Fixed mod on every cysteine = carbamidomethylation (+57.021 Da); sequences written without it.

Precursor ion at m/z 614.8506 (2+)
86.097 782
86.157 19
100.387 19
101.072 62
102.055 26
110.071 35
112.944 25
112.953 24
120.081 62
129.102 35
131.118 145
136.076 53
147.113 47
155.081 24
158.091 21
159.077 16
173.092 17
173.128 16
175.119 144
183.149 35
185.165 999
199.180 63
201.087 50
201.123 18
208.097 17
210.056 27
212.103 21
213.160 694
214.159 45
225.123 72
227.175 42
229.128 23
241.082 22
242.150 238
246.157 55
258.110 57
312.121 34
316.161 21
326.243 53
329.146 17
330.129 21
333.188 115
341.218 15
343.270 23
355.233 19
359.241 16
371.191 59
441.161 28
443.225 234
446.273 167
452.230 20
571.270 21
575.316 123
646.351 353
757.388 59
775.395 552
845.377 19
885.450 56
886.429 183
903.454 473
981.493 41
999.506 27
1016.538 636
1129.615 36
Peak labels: 86.097 = imm L/I, 101.072 = imm Q, 102.055 = imm E, 158.091 = y1-NH3, 159.077 = SA internal, 173.092 = EA-CO internal, 173.128 = LS-CO internal, 175.119 = y1, 185.165 = a2, 199.180 = IL-CO internal, 201.087 = EA internal, 201.123 = LS internal, 213.160 = b2, 227.175 = IL internal, 229.128 = y2-NH3, 242.150 = LQ internal, 246.157 = y2, 258.110 = QE internal, 312.121 = EAE-H2O internal, 316.161 = y3-NH3, 326.243 = b3, 329.146 = QEA internal, 330.129 = EAE internal, 333.188 = y3, 355.233 = ILQ internal, 371.191 = LQE internal, 443.225 = y8-H2O++, 446.273 = y4, 452.230 = y8++, 575.316 = y5, 646.351 = y6, 757.388 = y7-H2O, 775.395 = y7, 885.450 = y8-H2O, 886.429 = y8-NH3, 903.454 = y8, 999.506 = y9-NH3, 1016.538 = y9, 1129.615 = y10
Ranking:
- VILQEAELSAR | confident, 99%
Calculated monoisotopic mass: 1227.6823 Da
Error: +3.5 ppm
Intensity explained: 88%
Cleavages seen: 10 of 10
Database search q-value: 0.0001
Species: Caenorhabditis elegans
Residues whose order the peaks leave open: none

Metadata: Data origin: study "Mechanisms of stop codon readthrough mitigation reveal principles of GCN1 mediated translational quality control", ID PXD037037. The study's record names Caenorhabditis elegans and Homo sapiens. The sample was digested using trypsin. The mass spectrometer used was Q Exactive HF, with HCD as the fragmentation method.